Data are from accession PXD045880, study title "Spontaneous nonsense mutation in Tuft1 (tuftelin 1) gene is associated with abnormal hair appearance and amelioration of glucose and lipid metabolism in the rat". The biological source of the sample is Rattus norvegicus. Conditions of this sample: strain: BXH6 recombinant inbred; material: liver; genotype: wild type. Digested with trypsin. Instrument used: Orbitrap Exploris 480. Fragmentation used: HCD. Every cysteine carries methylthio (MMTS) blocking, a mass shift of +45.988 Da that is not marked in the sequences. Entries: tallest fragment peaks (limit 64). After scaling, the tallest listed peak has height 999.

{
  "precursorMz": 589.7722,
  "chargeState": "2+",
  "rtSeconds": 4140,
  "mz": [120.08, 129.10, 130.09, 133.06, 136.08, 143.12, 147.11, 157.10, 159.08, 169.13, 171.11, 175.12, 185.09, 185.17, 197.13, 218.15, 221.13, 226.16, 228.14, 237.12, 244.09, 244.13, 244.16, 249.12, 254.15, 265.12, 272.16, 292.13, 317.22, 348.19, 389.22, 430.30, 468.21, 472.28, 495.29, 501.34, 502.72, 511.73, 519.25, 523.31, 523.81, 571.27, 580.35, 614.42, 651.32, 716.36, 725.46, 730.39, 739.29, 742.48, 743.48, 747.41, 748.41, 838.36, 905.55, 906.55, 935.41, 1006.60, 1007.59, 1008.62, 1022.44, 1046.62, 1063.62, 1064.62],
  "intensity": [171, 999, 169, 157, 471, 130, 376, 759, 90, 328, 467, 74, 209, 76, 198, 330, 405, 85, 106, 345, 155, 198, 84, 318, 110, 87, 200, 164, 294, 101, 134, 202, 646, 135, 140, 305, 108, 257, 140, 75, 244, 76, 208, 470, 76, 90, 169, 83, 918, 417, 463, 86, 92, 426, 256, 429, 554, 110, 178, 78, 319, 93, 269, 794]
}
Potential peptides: {"GVSPVCAGWEK": 0.99}
Modifications: only the fixed ones
Theoretical neutral mass: 1177.5260 Da
Mass error: +3.3 ppm
Backbone bonds with an ion: 6 of 10
From protein: Cx9C motif-containing protein 4 (Cmc4, A6KNC3)
Observed mass: 1177.530 Da
Interpreted peaks: 147.11 is y1 | 519.25 is y4 | 739.29 is y6 | 838.36 is y7 | 935.41 is y8 | 468.21 is y8++ | 1022.44 is y9 | 511.73 is y9++ | 157.10 is b2 | 244.13 is b3 | 130.09 is y1-NH3 | 502.72 is y9-H2O++ | 129.10 is a2
Further peaks fit a co-eluting peptide: IGTYQLAIVAK [z=2] - 171.11 is b2 | 218.15 is y2 | 272.16 is b3 | 317.22 is y3 | 430.30 is y4 | 501.34 is y5 | 614.42 is y6 | 742.48 is y7 | 747.41 is b7 | 905.55 is y8 | 1063.62 is y10